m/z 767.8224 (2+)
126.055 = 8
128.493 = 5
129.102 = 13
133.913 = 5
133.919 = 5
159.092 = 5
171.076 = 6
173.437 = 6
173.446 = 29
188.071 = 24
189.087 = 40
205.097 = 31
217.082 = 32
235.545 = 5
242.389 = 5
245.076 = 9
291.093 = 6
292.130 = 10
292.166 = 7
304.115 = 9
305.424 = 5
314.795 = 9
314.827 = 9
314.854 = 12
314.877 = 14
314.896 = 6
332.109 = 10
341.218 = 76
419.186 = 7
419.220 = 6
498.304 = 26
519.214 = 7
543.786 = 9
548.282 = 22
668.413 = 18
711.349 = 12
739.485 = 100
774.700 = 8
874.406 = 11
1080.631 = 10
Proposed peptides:
1. SESEDEFYKQSW [99%]
Mods: none | Calculated monoisotopic mass: 1533.6260 Da | Precursor error: +2.8 ppm | Explained intensity: 27% | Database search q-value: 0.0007 | Species: Homo sapiens | Observed mass: 1533.630 Da | Residues the ladder does not order: S1-E2, E4-F7, K9-Q10
Annotated peaks:
126.055 = 8 [?]
128.493 = 5 [?]
129.102 = 13 [?]
133.913 = 5 [?]
133.919 = 5 [?]
159.092 = 5 [W immonium]
171.076 = 6 [?]
173.437 = 6 [?]
173.446 = 29 [?]
188.071 = 24 [?]
189.087 = 40 [a2]
205.097 = 31 [y1]
217.082 = 32 [b2]
235.545 = 5 [?]
242.389 = 5 [?]
245.076 = 9 [?]
291.093 = 6 [?]
292.130 = 10 [y2]
292.166 = 7 [?]
304.115 = 9 [b3]
305.424 = 5 [?]
314.795 = 9 [?]
314.827 = 9 [?]
314.854 = 12 [?]
314.877 = 14 [?]
314.896 = 6 [?]
332.109 = 10 [int SED]
341.218 = 76 [?]
419.186 = 7 [?]
419.220 = 6 [?]
498.304 = 26 [?]
519.214 = 7 [?]
543.786 = 9 [?]
548.282 = 22 [y4]
668.413 = 18 [?]
711.349 = 12 [y5]
739.485 = 100 [?]
774.700 = 8 [?]
874.406 = 11 [?]
1080.631 = 10 [?]

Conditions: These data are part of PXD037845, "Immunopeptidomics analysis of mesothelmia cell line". Taxonomy: Homo sapiens. Was there a digestion step? No, the peptides were measured without protease treatment. Instrument: Orbitrap Fusion.